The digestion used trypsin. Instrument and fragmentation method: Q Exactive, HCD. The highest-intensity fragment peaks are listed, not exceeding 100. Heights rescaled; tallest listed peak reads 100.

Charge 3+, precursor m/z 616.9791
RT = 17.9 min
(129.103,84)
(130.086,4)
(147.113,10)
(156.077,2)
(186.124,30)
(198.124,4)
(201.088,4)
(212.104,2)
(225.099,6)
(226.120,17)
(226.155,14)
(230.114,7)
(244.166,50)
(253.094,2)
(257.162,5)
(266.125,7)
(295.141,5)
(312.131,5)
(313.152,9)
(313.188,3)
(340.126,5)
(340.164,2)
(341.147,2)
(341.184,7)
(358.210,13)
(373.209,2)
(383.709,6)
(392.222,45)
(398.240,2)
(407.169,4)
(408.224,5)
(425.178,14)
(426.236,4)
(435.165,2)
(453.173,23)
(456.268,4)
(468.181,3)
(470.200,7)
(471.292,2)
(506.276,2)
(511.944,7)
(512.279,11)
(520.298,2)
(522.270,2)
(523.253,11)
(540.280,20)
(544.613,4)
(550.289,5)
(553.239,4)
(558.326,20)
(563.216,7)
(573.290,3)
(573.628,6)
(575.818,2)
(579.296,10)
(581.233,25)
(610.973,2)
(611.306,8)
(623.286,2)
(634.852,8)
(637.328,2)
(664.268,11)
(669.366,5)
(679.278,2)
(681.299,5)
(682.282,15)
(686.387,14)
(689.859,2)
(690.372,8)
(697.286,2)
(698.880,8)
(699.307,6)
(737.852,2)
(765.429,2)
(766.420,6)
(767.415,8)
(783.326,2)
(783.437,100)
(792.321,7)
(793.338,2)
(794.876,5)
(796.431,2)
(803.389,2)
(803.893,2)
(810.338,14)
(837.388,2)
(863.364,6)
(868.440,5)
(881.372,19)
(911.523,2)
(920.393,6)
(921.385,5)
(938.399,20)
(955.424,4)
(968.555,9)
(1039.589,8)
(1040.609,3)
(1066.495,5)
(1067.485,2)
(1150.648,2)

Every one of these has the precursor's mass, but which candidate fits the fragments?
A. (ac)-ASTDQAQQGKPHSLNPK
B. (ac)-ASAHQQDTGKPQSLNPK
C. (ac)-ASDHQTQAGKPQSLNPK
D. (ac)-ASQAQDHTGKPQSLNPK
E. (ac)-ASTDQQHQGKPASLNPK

C: (ac)-ASDHQTQAGKPQSLNPK. Totals of matched b and y ions: 8 for A, 17 for B, 26 for C, 17 for D and 14 for E.

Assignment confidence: very strong
Assigned peaks:
m/z 129.103: y1-H2O
m/z 130.086: y1-NH3
m/z 147.113: y1
m/z 186.124: internal-GK
m/z 198.124: internal-PQ-CO
m/z 201.088: b2
m/z 212.104: internal-NP
m/z 225.099: internal-DH-CO
m/z 226.120: internal-PQ
m/z 226.155: y2-H2O
m/z 230.114: internal-QT
m/z 244.166: y2
m/z 253.094: internal-DH
m/z 257.162: internal-AGK
m/z 266.125: internal-HQ
m/z 295.141: internal-PQS-H2O
m/z 313.152: internal-PQS
m/z 340.126: internal-SDH
m/z 341.184: y3-NH3
m/z 358.210: y3
m/z 383.709: y7-NH3 2+
m/z 392.222: y7 2+
m/z 425.178: a4
m/z 426.236: internal-PQSL
m/z 435.165: b4-H2O
m/z 453.173: b4
m/z 456.268: y8 2+
m/z 471.292: y4
m/z 511.944: y14 3+
m/z 512.279: y14 3+ isotope
m/z 520.298: y10 2+
m/z 540.280: internal-PQSLN
m/z 550.289: y15 3+
m/z 553.239: a5
m/z 558.326: y5
m/z 563.216: b5-H2O
m/z 575.818: y11-NH3 2+
m/z 579.296: y16 3+
m/z 581.233: b5
m/z 610.973: prec-H2O 3+
m/z 611.306: prec-NH3 3+
m/z 634.852: y12 2+
m/z 637.328: internal-PQSLNP
m/z 664.268: b6-H2O
m/z 669.366: y6-NH3
m/z 681.299: b13-NH3 2+
m/z 682.282: b6
m/z 686.387: y6
m/z 690.372: y13-NH3 2+
m/z 698.880: y13 2+
m/z 737.852: b14-NH3 2+
m/z 765.429: y7-H2O
m/z 766.420: y7-NH3
m/z 767.415: y14 2+
m/z 783.437: y7
m/z 792.321: b7-H2O
m/z 794.876: b15-NH3 2+
m/z 803.389: b15 2+
m/z 803.893: b15 2+ isotope
m/z 810.338: b7
m/z 863.364: b8-H2O
m/z 868.440: y16 2+
m/z 881.372: b8
m/z 911.523: y8
m/z 920.393: b9-H2O
m/z 938.399: b9
m/z 968.555: y9
m/z 1039.589: y10
m/z 1066.495: b10